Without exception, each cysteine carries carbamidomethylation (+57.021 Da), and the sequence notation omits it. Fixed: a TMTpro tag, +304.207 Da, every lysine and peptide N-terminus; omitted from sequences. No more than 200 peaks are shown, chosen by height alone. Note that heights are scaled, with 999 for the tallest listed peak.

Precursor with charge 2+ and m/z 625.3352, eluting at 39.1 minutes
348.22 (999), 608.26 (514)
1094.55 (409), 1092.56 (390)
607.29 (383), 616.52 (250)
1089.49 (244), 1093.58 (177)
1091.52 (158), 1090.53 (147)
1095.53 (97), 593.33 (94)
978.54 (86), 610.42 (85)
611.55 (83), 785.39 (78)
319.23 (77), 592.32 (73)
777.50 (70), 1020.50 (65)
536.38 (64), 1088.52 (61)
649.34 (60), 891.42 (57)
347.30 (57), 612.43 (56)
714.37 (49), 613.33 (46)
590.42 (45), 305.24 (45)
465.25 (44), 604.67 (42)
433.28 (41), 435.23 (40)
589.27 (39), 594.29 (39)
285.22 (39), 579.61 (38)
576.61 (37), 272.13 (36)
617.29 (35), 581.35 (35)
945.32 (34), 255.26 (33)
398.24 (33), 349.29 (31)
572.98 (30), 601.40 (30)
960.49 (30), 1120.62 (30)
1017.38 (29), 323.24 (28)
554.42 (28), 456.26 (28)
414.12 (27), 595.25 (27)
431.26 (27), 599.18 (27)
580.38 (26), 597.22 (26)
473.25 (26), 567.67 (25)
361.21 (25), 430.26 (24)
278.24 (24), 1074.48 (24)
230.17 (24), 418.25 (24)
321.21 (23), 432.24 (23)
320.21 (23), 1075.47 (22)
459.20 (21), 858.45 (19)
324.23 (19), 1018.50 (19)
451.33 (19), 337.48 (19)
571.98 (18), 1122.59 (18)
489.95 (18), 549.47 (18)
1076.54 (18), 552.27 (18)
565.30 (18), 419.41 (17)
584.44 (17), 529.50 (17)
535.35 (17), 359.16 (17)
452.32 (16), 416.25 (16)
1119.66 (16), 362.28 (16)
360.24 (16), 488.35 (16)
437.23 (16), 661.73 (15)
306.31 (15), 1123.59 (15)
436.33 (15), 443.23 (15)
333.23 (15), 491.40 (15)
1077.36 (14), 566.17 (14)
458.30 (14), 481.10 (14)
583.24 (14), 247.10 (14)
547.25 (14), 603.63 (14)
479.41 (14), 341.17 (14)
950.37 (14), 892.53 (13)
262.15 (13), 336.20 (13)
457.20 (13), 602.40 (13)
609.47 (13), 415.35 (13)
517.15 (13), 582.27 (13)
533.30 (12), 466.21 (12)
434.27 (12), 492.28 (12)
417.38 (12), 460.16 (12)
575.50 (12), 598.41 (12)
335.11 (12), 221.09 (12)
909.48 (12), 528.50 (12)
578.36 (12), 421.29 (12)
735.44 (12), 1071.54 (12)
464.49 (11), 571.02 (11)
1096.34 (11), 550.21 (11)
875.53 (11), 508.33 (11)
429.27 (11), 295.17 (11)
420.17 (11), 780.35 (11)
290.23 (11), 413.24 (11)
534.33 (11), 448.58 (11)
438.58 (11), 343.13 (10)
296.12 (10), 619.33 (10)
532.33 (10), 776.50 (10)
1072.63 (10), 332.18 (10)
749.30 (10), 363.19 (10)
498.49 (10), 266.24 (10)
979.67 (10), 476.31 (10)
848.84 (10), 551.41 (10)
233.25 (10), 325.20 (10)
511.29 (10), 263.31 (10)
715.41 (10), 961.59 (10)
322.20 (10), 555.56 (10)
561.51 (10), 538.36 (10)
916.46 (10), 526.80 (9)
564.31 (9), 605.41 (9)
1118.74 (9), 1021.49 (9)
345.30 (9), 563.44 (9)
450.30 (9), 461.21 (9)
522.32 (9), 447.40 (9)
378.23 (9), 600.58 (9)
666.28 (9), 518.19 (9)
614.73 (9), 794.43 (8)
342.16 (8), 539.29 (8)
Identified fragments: 272.13 [y2], 456.26 [y4-NH3], 465.25 [b1], 466.21 [b1 iso1], 473.25 [y4], 536.38 [b2], 601.40 [y5], 602.40 [y5 iso1], 616.52 [parent-H2O^2], 649.34 [b3], 714.37 [y6], 715.41 [y6 iso1], 777.50 [b4], 785.39 [y7], 891.42 [b5], 892.53 [b5 iso1], 960.49 [b6-H2O], 961.59 [b6-H2O iso1], 978.54 [b6], 979.67 [b6 iso1]
Candidates, best first:
* CALQNSPR (high, 99%)
Theoretical neutral mass: 1248.6569 Da
Explained intensity: 12%
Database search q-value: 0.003
Protein's organism: Homo sapiens
Order taken from the database: P7-R8

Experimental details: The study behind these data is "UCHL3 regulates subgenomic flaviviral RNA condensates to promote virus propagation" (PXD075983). The sample was taken from Homo sapiens. Experimental condition: strain: HEK293; material: streptavidin pulldown of cell lysate; extract: biotinylated proteins (BASU proximity labelling, streptavidin enrichment); mixed conditions: ZIKV sfRNA-BoxB or control RNA motif, Zika virus or mock infection. Proteolysis was carried out with trypsin. Run on Q Exactive HF, fragmented with CID. Low-resolution MS/MS; allow 0.5 m/z on fragment masses.